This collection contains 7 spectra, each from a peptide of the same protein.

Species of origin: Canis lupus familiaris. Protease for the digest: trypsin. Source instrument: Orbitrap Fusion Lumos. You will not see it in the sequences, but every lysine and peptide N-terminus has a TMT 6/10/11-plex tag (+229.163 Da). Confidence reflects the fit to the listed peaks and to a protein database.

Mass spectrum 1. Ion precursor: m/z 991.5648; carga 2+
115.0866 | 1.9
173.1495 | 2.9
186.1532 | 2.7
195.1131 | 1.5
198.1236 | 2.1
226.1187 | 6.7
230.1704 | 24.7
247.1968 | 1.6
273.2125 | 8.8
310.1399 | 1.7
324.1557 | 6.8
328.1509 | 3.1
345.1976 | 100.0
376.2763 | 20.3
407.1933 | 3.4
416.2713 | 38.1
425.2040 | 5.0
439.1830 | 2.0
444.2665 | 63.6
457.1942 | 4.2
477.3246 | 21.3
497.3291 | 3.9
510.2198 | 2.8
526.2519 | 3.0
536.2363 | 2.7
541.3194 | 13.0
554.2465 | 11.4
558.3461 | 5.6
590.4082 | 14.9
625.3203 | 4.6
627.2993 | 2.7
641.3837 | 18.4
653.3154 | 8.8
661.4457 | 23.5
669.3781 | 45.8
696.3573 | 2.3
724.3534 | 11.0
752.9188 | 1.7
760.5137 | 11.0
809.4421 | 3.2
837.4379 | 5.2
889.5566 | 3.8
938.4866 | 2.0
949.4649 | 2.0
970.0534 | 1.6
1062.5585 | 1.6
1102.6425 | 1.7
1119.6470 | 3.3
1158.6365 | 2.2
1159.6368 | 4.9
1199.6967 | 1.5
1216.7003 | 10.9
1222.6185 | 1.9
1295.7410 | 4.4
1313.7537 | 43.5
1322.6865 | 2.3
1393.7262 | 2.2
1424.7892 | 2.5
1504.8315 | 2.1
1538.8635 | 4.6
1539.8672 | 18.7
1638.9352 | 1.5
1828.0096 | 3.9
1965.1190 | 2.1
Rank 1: DVPQPPETEVALTK
ID confidence: 99%
Fragment ions:
376.2763,y1+ +K
477.3246,y2+ +T
590.4082,y3+ +L
661.4457,y4+ +A
760.5137,y5+ +V
889.5566,y6+ +E
1119.6470,y8+ +ET
1216.7003,y9+ +P
1313.7537,y10+ +P
1538.8635,y12+ +PQ
345.1976,b1+ +D
444.2665,b2+ +V
541.3194,b3+ +P
669.3781,b4+ +Q
1222.6185,b9+
1295.7410,y10-H2O+
1424.7892,y11-NH3+
416.2713,a2+
641.3837,a4+
195.1131,PP internal
198.1236,PQ-CO internal
226.1187,PQ internal
310.1399,PET-H2O internal
324.1557,PPE internal
328.1509,PET internal
425.2040,PPET internal
457.1942,PETE internal
554.2465,PPETE internal
627.2993,PETEVA internal
653.3154,PPETEV internal
230.1704,tag ion

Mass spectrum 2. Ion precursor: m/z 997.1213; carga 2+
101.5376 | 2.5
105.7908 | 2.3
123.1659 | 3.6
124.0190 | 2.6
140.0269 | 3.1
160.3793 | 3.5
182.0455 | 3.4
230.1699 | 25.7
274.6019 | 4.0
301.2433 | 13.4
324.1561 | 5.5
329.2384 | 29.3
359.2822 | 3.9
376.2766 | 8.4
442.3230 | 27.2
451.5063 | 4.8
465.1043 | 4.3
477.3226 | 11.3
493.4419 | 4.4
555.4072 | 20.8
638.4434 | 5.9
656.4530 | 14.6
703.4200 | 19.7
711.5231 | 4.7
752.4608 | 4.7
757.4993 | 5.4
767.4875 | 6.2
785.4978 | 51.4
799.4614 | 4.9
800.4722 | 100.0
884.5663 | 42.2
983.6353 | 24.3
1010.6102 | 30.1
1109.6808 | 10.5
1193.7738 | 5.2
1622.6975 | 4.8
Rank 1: VILTEVVPLPPETK
ID confidence: 99%
Fragment ions:
376.2766,y1+ +K
477.3226,y2+ +T
703.4200,y4+ +PE
800.4722,y5+ +P
1010.6102,y7+ +PL
1109.6808,y8+ +V
329.2384,b1+ +V
442.3230,b2+ +I
555.4072,b3+ +L
656.4530,b4+ +T
785.4978,b5+ +E
884.5663,b6+ +V
983.6353,b7+ +V
1193.7738,b9+ +PL
638.4434,b4-H2O+
767.4875,b5-H2O+
301.2433,a1+
757.4993,a5+
324.1561,PPE internal
230.1699,tag ion

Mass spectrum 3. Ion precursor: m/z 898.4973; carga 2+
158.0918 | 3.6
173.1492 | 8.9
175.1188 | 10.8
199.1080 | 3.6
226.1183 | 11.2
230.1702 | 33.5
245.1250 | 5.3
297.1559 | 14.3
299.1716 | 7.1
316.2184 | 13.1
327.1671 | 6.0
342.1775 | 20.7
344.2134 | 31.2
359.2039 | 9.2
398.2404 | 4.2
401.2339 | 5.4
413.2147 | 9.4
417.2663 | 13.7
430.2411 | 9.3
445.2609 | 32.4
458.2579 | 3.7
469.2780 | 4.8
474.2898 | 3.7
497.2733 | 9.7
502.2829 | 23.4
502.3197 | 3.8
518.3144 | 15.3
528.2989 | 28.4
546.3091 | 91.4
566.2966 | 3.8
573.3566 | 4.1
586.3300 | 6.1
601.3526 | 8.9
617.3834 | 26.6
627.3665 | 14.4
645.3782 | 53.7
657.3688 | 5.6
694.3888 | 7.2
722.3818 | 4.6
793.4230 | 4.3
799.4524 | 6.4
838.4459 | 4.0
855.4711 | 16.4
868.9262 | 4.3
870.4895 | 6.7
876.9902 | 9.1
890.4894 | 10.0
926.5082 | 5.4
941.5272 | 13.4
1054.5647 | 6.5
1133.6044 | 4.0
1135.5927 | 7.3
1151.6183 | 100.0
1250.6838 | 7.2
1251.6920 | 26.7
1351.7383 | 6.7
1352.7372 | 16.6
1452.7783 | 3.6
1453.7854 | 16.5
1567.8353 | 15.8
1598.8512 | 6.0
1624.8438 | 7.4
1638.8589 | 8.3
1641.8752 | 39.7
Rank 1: NTTVPGAAPTAGVAPSR
ID confidence: 99%
Fragment ions:
175.1188,y1+ +R
359.2039,y3+ +PS
430.2411,y4+ +A
586.3300,y6+ +GV
657.3688,y7+ +A
855.4711,y9+ +PT
926.5082,y10+ +A
1054.5647,y12+ +GA
1151.6183,y13+ +P
1250.6838,y14+ +V
1351.7383,y15+ +T
1452.7783,y16+ +T
344.2134,b1+ +N
445.2609,b2+ +T
546.3091,b3+ +T
645.3782,b4+ +V
799.4524,b6+ +PG
870.4895,b7+ +A
941.5272,b8+ +A
158.0918,y1-NH3+
245.1250,y2-NH3+
342.1775,y3-NH3+
413.2147,y4-NH3+
838.4459,y9-NH3+
1133.6044,y13-H2O+
528.2989,b3-H2O+
627.3665,b4-H2O+
316.2184,a1+
417.2663,a2+
518.3144,a3+
617.3834,a4+
199.1080,PT internal
226.1183,PGA internal
297.1559,PGAA internal
299.1716,AGVA internal
327.1671,PTAG internal
497.2733,PTAGVA internal
230.1702,tag ion

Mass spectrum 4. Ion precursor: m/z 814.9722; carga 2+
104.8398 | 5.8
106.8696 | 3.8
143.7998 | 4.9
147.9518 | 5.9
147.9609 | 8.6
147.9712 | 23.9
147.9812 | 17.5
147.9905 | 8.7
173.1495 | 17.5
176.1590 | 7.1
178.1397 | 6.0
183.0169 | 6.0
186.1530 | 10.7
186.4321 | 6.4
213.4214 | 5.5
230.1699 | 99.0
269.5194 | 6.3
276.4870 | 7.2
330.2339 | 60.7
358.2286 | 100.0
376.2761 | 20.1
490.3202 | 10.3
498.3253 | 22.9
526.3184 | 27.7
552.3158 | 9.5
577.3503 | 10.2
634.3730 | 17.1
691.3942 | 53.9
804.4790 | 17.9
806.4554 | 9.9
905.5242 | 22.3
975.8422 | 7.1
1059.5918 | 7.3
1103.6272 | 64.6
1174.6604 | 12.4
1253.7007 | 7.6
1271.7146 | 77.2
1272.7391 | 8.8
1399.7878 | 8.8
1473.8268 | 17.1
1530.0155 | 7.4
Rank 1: QPAPTTLGGSNK
ID confidence: 99%
Fragment ions:
376.2761,y1+ +K
490.3202,y2+ +N
577.3503,y3+ +S
634.3730,y4+ +G
691.3942,y5+ +G
804.4790,y6+ +L
905.5242,y7+ +T
1103.6272,y9+ +PT
552.3158,y9++
1174.6604,y10+ +A
1271.7146,y11+ +P
358.2286,b1+ +Q
526.3184,b3+ +PA
1253.7007,y11-H2O+
330.2339,a1+
498.3253,a3+
806.4554,parent-NH3++
230.1699,tag ion

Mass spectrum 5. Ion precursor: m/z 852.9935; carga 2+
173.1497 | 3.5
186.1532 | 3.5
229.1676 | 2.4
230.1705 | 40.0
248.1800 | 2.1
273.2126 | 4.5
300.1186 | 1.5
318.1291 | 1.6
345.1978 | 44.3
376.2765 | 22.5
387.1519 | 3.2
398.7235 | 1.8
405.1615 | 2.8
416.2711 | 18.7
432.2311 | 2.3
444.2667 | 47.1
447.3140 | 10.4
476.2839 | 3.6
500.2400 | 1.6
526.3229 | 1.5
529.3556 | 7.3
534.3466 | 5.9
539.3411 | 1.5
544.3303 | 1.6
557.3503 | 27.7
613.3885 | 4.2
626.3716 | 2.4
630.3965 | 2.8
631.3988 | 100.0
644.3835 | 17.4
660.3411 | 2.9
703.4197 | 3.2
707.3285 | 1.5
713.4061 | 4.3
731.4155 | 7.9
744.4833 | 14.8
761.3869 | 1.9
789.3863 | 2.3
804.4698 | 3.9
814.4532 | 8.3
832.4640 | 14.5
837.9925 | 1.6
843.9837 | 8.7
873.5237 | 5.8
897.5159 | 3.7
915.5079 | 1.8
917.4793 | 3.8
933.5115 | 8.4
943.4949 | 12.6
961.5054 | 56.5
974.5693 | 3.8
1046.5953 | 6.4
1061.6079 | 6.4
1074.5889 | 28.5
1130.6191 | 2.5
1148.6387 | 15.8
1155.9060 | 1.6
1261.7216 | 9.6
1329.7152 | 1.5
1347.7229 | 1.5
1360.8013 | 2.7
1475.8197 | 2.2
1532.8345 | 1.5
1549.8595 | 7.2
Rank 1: DVISSTEIPSAK
ID confidence: 99%
Fragment ions:
376.2765,y1+ +K
447.3140,y2+ +A
534.3466,y3+ +S
631.3988,y4+ +P
744.4833,y5+ +I
873.5237,y6+ +E
974.5693,y7+ +T
1061.6079,y8+ +S
1148.6387,y9+ +S
1261.7216,y10+ +I
1360.8013,y11+ +V
345.1978,b1+ +D
444.2667,b2+ +V
557.3503,b3+ +I
644.3835,b4+ +S
731.4155,b5+ +S
832.4640,b6+ +T
961.5054,b7+ +E
1074.5889,b8+ +I
1329.7152,b11+ +PSA
613.3885,y4-H2O+
1130.6191,y9-H2O+
539.3411,b3-H2O+
626.3716,b4-H2O+
713.4061,b5-H2O+
814.4532,b6-H2O+
943.4949,b7-H2O+
416.2711,a2+
529.3556,a3+
703.4197,a5+
804.4698,a6+
933.5115,a7+
1046.5953,a8+
843.9837,parent-H2O++
300.1186,STE-H2O internal
318.1291,STE internal
405.1615,SSTE internal
230.1705,tag ion

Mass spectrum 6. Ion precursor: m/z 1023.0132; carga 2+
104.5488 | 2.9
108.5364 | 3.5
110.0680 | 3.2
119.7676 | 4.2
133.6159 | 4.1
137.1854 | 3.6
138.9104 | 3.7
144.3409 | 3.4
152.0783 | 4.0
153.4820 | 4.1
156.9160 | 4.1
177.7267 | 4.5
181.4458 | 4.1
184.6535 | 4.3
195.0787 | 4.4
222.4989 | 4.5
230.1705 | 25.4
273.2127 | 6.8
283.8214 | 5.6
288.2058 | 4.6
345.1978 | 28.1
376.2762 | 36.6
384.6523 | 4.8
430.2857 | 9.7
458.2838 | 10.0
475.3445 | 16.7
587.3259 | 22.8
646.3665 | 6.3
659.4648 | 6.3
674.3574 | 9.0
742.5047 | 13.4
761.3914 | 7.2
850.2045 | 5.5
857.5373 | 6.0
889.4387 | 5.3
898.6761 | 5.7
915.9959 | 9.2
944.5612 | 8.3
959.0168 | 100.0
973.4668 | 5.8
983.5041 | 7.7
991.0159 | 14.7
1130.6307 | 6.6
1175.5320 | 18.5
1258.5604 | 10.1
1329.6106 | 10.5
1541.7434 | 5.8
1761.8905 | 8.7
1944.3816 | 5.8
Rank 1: DIESSM[+15.9949]ESDM[+15.9949]ALVK
ID confidence: 99%
Fragment ions:
376.2762,y1+ +K
475.3445,y2+ +V
659.4648,y4+ +AL
345.1978,b1+ +D
458.2838,b2+ +I
587.3259,b3+ +E
674.3574,b4+ +S
761.3914,b5+ +S
742.5047,y5-CH4SO+
944.5612,y7-CH4SO+
973.4668,b7-CH4SO+
1175.5320,b9-CH4SO+
430.2857,a2+
646.3665,a4+
991.0159,parent-CH4SO++
230.1705,tag ion

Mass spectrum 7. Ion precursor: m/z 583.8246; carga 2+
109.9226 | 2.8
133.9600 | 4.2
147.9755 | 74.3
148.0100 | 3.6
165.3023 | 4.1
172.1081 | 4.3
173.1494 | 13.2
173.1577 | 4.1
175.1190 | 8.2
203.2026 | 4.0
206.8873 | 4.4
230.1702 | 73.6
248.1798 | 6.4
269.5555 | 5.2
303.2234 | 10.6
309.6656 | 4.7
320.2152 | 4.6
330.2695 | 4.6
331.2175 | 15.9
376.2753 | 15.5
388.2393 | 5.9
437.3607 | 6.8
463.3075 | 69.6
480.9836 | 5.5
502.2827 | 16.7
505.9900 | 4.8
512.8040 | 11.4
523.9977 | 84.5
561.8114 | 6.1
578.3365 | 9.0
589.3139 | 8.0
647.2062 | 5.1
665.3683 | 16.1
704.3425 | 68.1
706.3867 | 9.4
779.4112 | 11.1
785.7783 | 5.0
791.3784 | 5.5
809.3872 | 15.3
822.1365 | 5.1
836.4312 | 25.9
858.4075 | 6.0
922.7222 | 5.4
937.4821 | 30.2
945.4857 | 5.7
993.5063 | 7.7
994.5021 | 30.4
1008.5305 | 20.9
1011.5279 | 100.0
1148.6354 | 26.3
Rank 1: TGNSDSK
ID confidence: 99%
Fragment ions:
376.2753,y1+ +K
463.3075,y2+ +S
578.3365,y3+ +D
665.3683,y4+ +S
779.4112,y5+ +N
836.4312,y6+ +G
331.2175,b1+ +T
388.2393,b2+ +G
502.2827,b3+ +N
589.3139,b4+ +S
704.3425,b5+ +D
791.3784,b6+ +S
303.2234,a1+
230.1702,tag ion

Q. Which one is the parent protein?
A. Microtubule-associated protein (MAP4, A0A8C0P3H4).